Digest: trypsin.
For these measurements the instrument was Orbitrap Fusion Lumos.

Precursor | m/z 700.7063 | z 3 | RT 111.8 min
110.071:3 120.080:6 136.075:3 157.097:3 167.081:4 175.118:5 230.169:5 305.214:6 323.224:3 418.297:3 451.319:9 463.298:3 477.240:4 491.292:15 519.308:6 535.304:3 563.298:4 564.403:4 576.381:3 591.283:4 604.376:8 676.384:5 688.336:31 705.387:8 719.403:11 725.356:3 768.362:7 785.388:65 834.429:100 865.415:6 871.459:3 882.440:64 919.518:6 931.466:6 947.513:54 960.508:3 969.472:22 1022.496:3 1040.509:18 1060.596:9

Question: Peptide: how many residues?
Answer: 17 residues.

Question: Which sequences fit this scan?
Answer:
* (+304.21)-WLDDLLASPPPNSGSAR | 0.99

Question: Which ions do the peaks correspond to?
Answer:
| m/z | ion |
|---|---|
| 834.429 | b4 |
| 785.388 | y8 |
| 882.440 | y9 |
| 947.513 | b5 |
| 688.336 | y7 |
| 969.472 | y10 |
| 1040.509 | y11 |
| 491.292 | b1 |
| 719.403 | b3 |
| 1060.596 | b6 |
| 604.376 | b2 |
| 768.362 | y8-NH3 |
| 919.518 | a5 |
| 305.214 | cleaved tag |
| 865.415 | y9-NH3 |
| 175.118 | y1 |
| 591.283 | y6 |
| 477.240 | y5 |
| 576.381 | a2 |
| 463.298 | a1 |
| 1022.496 | y11-H2O |